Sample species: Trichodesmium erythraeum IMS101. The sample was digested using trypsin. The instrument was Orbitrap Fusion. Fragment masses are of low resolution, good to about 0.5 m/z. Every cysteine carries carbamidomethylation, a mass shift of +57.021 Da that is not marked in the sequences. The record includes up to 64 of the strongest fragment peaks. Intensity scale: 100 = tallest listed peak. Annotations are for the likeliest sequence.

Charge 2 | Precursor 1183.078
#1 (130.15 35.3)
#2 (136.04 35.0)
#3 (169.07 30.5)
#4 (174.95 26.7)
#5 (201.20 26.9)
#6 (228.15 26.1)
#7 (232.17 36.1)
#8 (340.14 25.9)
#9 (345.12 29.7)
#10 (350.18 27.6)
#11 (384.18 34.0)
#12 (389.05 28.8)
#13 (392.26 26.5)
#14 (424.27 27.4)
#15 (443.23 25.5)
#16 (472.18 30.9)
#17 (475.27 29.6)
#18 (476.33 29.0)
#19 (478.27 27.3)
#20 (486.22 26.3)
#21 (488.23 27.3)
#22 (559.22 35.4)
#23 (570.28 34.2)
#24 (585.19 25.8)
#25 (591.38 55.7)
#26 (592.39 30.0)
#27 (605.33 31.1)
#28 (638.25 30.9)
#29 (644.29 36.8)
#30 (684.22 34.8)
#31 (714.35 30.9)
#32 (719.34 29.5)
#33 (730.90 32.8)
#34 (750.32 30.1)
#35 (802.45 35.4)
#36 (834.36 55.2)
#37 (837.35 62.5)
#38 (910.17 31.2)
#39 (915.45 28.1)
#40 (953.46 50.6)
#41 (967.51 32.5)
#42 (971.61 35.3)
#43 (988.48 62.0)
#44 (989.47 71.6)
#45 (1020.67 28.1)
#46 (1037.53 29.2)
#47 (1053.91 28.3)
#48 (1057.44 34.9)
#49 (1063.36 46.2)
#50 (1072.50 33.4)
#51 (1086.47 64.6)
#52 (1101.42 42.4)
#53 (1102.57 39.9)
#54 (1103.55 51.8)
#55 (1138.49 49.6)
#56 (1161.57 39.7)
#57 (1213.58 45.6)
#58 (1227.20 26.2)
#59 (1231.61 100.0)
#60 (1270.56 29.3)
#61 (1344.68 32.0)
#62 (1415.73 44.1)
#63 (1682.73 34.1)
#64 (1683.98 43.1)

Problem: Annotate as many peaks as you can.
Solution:
* 174.95 = y1
* 232.17 = y2
* 345.12 = y3
* 591.38 = y5
* 988.48 = y9
* 1102.57 = y10
* 1231.61 = y11
* 1344.68 = y12
* 1415.73 = y13
* 1682.73 = y16
* 570.28 = b5
* 837.35 = b8
* 475.27 = y4-NH3
* 350.18 = b3-H2O
* 340.14 = a3

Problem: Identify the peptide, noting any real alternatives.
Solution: YGM(ox)SDLGPLALENPNGEVFLGR, probability 99%

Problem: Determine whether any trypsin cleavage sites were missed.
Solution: Zero.